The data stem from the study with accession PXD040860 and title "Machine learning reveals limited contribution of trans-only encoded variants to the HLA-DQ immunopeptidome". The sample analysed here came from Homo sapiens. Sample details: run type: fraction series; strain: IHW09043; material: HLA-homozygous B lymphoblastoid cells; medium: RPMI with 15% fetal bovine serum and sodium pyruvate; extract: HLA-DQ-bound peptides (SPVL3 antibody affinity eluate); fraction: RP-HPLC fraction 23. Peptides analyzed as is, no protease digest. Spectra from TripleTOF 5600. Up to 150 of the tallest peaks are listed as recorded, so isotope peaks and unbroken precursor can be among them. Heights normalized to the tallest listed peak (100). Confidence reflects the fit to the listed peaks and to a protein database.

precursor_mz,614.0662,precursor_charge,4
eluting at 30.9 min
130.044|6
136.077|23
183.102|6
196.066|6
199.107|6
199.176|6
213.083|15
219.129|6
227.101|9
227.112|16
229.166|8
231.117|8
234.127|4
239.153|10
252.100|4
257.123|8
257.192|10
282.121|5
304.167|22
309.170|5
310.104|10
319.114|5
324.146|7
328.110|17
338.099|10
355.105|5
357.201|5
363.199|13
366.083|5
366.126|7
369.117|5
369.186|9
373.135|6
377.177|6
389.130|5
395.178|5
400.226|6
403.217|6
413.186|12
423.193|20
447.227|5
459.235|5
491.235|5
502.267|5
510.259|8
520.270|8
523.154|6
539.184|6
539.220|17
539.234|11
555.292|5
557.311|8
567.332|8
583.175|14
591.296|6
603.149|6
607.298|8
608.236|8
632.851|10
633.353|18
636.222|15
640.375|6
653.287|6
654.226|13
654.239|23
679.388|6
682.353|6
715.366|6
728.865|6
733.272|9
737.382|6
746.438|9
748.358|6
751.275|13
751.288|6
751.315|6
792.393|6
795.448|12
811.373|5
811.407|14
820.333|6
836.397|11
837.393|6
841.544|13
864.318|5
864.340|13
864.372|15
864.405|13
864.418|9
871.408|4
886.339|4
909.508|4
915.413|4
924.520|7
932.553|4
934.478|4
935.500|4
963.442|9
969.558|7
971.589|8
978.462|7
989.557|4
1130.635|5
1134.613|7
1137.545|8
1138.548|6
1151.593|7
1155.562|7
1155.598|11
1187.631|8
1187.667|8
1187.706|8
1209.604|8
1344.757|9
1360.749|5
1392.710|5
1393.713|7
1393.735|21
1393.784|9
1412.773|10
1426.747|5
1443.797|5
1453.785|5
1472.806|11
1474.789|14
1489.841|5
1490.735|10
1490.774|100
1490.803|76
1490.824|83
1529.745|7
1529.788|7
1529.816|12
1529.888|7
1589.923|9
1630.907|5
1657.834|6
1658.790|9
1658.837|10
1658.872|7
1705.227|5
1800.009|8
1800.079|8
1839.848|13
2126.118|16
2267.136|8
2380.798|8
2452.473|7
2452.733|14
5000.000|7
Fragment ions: 304.167 [y2] | 811.407 [y6] | 1151.593 [y9] | 632.851 [y10++] | 1393.735 [y11] | 1490.803 [y12] | 1589.923 [y13] | 795.448 [y13++] | 1800.009 [y15] | 213.083 [b2] | 539.220 [b5] | 654.239 [b6] | 751.275 [b7] | 864.372 [b8] | 963.442 [b9] | 1529.745 [b14] | 252.100 [y4-NH3++] | 1134.613 [y9-NH3] | 1472.806 [y12-H2O] | 737.382 [y12-NH3++] | 310.104 [b3-NH3] | 636.222 [b6-H2O] | 733.272 [b7-H2O] | 328.110 [internal-PDD] | 567.332 [internal-PEIAR] | 136.077 [immonium Y]
Peptide call: DPNPDDPLVPEIARIYKTDRE - 0.99
Calculated monoisotopic mass: 2452.2234 Da | Mass error: +5.0 ppm | Explained intensity: 26% | Bond coverage: 12 of 20